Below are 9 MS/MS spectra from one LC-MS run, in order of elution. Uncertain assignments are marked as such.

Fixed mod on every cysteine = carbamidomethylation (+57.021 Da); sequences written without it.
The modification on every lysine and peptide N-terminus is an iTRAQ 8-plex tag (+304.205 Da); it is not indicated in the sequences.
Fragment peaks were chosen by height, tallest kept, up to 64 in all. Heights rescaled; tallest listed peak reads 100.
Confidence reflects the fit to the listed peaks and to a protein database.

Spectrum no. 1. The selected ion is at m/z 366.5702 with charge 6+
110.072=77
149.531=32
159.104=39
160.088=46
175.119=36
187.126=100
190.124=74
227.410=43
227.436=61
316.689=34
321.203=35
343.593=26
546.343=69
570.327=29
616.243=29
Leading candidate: unassigned

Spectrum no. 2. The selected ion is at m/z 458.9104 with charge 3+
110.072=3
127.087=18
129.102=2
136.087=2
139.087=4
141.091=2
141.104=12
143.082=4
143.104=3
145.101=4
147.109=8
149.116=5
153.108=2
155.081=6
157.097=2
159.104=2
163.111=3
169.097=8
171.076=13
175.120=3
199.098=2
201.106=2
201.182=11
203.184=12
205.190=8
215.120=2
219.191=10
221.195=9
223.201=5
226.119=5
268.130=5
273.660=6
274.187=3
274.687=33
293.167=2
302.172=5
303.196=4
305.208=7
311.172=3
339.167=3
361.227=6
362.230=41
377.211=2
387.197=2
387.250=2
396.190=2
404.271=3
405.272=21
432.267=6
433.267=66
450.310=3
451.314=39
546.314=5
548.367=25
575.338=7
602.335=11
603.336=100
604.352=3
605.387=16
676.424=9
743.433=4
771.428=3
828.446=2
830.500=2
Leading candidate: no peptide assigned

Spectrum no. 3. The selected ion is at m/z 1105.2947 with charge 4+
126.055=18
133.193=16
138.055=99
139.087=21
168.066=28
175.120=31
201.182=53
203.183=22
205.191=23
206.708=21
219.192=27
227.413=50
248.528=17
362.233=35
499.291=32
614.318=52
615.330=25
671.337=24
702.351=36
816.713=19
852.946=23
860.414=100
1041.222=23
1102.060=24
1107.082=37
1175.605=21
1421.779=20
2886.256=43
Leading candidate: not identified

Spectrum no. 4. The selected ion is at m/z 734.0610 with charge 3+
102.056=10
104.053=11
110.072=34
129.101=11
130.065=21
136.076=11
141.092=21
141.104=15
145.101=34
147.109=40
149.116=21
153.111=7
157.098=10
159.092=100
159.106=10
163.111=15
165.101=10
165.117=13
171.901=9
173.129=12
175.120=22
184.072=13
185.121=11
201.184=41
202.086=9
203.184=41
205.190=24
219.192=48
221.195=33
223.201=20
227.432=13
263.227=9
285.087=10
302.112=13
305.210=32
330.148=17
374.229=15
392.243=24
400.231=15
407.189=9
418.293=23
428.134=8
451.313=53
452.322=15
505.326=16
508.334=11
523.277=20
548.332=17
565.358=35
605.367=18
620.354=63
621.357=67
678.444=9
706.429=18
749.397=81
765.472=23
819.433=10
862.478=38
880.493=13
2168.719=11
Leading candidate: SIDELNSAWDSLNK
How sure: 0.99
Chemical formula: C82[13C]14H154N24[15N]2O32
Theoretical neutral mass: 2199.1633 Da
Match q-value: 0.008
Stretches of unproven order: N6-W9
Fragment annotation: 102.056 -> immonium E; 159.092 -> immonium W; 305.210 -> cleaved tag; 374.229 -> y4-H2O^2+; 392.243 -> b1; 451.313 -> y1; 505.326 -> b2; 548.332 -> y2-NH3; 565.358 -> y2; 620.354 -> b3; 678.444 -> y3; 749.397 -> b4; 765.472 -> y4; 862.478 -> b5; 880.493 -> y5

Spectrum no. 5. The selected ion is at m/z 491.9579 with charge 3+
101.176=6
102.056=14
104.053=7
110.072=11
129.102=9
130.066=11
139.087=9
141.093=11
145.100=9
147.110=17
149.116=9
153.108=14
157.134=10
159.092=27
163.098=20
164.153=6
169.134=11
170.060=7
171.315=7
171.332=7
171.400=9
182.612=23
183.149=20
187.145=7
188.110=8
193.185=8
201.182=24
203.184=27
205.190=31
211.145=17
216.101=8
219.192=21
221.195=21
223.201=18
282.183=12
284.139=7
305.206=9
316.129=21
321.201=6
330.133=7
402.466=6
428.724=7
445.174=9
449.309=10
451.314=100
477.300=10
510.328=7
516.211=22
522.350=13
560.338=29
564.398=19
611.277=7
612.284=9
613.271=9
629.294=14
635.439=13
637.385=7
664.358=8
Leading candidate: unassigned

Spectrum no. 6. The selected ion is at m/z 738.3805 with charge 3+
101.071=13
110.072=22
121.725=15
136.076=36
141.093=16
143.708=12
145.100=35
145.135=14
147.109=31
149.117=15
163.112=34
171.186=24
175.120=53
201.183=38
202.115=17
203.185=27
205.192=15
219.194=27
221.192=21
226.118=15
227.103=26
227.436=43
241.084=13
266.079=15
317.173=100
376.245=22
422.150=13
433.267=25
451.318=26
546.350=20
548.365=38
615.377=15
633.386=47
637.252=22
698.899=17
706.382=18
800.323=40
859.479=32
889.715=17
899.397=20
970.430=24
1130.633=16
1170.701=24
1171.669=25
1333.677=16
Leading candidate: QISPELSALAVYCCAAR
How sure: 0.99
Chemical formula: C88[13C]7H157N26[15N]O29S2
Theoretical neutral mass: 2212.1287 Da
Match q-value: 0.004
Stretches of unproven order: P4-E5, L6-A8, C13-A16
Fragment annotation: 101.071 -> immonium Q; 136.076 -> immonium Y; 175.120 -> y1; 433.267 -> b1; 546.350 -> b2; 615.377 -> b3-H2O; 633.386 -> b3; 637.252 -> y5; 800.323 -> y6; 859.479 -> b5; 899.397 -> y7; 970.430 -> y8; 1130.633 -> b8

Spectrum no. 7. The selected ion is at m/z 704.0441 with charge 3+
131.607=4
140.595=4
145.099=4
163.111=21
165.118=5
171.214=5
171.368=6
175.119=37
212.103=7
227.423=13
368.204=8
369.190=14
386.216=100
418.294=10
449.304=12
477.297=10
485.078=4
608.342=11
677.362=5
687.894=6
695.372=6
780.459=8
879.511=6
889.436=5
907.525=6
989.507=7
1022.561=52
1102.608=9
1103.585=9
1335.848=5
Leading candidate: unassigned

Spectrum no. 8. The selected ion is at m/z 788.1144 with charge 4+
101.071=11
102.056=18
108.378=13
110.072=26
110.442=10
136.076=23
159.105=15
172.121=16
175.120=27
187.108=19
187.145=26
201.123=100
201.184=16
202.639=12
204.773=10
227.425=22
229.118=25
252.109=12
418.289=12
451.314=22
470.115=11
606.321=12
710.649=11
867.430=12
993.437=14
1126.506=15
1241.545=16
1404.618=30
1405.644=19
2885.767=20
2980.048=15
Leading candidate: not identified

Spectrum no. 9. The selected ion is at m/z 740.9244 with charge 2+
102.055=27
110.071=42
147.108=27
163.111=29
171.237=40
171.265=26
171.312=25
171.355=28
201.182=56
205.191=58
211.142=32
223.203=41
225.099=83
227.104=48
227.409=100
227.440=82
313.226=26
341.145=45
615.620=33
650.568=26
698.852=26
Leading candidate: not identified

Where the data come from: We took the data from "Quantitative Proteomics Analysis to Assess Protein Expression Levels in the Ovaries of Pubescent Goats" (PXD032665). Organism: Capra hircus. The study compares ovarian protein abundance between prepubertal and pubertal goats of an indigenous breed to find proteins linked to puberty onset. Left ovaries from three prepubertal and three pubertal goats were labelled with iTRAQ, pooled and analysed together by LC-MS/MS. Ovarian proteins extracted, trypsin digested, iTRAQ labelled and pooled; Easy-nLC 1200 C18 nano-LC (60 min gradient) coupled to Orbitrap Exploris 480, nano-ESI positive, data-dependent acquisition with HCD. Conditions of this sample: strain: Anhui white goat; material: ovary; itraq mix: prepubertal and pubertal ovaries. The proteins were cleaved with trypsin.